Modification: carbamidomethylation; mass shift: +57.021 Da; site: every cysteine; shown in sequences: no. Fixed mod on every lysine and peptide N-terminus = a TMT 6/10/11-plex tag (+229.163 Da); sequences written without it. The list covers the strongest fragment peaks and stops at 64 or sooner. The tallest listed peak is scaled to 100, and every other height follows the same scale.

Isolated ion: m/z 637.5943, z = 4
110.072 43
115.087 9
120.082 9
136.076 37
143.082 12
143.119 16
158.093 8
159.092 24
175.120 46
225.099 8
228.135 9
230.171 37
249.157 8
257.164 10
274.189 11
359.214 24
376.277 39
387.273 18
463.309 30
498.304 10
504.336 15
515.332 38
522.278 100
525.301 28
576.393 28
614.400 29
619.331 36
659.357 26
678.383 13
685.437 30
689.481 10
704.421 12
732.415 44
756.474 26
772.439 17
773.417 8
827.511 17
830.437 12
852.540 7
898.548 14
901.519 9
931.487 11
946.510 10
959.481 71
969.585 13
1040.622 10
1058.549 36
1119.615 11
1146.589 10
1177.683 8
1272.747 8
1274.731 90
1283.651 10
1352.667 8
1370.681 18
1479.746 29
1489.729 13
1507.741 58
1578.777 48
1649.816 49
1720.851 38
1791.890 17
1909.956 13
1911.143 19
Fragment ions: 110.072 (H immonium), 115.087 (int(AA-CO)), 136.076 (Y immonium), 143.082 (int(AA)), 158.093 (y1-NH3), 175.120 (y1), 225.099 (int(HS)), 228.135 (int(VQ)), 230.171 (tag ion), 257.164 (y2-NH3), 274.189 (y2), 359.214 (b1), 387.273 (y3), 498.304 (y4-NH3), 515.332 (y4), 522.278 (b2), 614.400 (y5), 619.331 (b3), 685.437 (y6), 704.421 (a4), 732.415 (b4), 756.474 (y7), 827.511 (y8), 898.548 (y9), 946.510 (b6), 969.585 (y10), 1040.622 (y11), 1146.589 (b8), 1177.683 (y12), 1283.651 (b9), 1352.667 (b10-H2O), 1370.681 (b10), 1479.746 (a11), 1489.729 (b11-H2O), 1507.741 (b11), 1578.777 (b12), 1649.816 (b13), 1720.851 (b14), 1791.890 (b15)
Matches:
- EYPIVDAEHSHAAAAAAVQLVR [near certain, 99%]
PTMs: only the fixed ones | Share of listed intensity explained: 64% | Organism: Cupriavidus necator

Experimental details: Species of origin: Cupriavidus necator H16. Conditions of this sample: strain: H16; material: cells. Enzyme used for proteolysis: trypsin. Source instrument: Q Exactive. Fragment peaks have been charge-reduced to 1+ wherever their charge could be determined.